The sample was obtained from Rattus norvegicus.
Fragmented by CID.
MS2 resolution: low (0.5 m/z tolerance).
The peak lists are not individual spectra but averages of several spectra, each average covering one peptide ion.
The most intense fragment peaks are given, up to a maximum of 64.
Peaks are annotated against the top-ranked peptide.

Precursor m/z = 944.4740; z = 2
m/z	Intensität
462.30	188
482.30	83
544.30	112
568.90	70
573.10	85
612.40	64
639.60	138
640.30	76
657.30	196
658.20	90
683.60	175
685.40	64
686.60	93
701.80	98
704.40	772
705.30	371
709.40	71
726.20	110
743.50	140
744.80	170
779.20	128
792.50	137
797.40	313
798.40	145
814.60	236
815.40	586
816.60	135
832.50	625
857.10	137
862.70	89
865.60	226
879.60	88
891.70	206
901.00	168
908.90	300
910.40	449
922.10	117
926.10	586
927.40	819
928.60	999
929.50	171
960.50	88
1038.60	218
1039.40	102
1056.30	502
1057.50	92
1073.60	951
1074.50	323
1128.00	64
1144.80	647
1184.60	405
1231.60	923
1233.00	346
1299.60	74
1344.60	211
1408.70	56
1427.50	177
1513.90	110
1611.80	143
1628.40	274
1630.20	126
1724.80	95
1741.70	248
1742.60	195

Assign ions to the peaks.
462.30	y4
704.40	y6 +NQ
832.50	y7 +Q
960.50	y8 +Q
1073.60	y9 +L
1144.80	y10 +A
1231.60	y11 +S
1344.60	y12 +L
865.60	y15^2+ +QQE
908.90	y16^2+ +S
544.30	b5
657.30	b6 +L
815.40	b8 +SA
928.60	b9 +L
1056.30	b10 +Q
1184.60	b11 +Q
1513.90	b14 +NQS
1741.70	b16 +DL
640.30	b6-17
726.20	b7-18
797.40	b8-18
910.40	b9-18
1038.60	b10-18
1408.70	b13-18
1611.80	b15-17
1724.80	b16-17
658.20	b6 iso1
705.30	y6 iso1
816.60	b8 iso1
929.50	b9 iso1
1039.40	b10-18 iso1
1057.50	b10 iso1
1074.50	y9 iso1
1742.60	b16 iso1

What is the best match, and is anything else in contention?
ASQQELSALQQNQSDLK (0.99)

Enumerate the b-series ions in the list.
b5, b6, b8, b9, b10, b11, b14 and b16.